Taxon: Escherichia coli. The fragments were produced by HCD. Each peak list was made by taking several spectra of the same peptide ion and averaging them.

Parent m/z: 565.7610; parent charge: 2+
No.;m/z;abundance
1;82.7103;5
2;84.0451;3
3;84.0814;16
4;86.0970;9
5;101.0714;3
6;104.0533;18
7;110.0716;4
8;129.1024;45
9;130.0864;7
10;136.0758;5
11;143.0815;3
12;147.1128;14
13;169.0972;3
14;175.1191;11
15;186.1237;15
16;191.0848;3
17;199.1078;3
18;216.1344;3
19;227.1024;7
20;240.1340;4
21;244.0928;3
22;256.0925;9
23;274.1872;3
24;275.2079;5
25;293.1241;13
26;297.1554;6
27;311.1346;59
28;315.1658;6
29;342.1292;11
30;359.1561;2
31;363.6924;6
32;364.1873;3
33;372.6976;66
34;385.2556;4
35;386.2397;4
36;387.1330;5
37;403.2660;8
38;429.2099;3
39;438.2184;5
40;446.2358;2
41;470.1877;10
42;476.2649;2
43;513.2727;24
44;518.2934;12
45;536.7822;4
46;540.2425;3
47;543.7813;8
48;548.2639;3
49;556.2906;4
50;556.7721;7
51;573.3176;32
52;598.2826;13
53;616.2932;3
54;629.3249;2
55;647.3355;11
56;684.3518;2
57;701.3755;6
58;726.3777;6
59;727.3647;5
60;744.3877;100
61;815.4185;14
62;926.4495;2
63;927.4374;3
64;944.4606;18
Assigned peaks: 147.1128 [y1 +K]; 275.2079 [y2 +K]; 403.2660 [y3 +Q]; 518.2934 [y4 +D]; 647.3355 [y5 +E]; 744.3877 [y6 +P]; 372.6976 [y6++]; 438.2184 [y7++ +M]; 256.0925 [b3 +Q(pyro)GS]; 387.1330 [b4 +M]; 129.1024 [y1-H2O]; 130.0864 [y1-NH3]; 385.2556 [y3-H2O]; 386.2397 [y3-NH3]; 629.3249 [y5-H2O]; 315.1658 [y5-H2O++]; 726.3777 [y6-H2O]; 727.3647 [y6-NH3]; 363.6924 [y6-H2O++]; 364.1873 [y6-NH3++]; 429.2099 [y7-H2O++]; 84.0451 [a1]; 199.1078 [internal PE-CO]; 227.1024 [internal PE]; 244.0928 [internal DQ]; 342.1292 [internal PED]; 470.1877 [internal PEDQ]; 598.2826 [internal PEDQK]; 84.0814 [immonium K-NH3]; 101.0714 [immonium Q]; 104.0533 [immonium M]
Assignment: Q(pyro)GSMPEDQKK (0.99)
Modifications: cyclisation to pyroglutamate on Q1 | Elemental formula: C46H75N13O18S | Calculated mass: 1129.5074 Da | Backbone bonds with an ion: 7 of 9 | Protein match: Periplasmic chaperone PpiD (ppiD, P0ADY1) | Position in protein: 577-586 | Protein's organism: Escherichia coli | Residues the ladder does not order: Q1-S3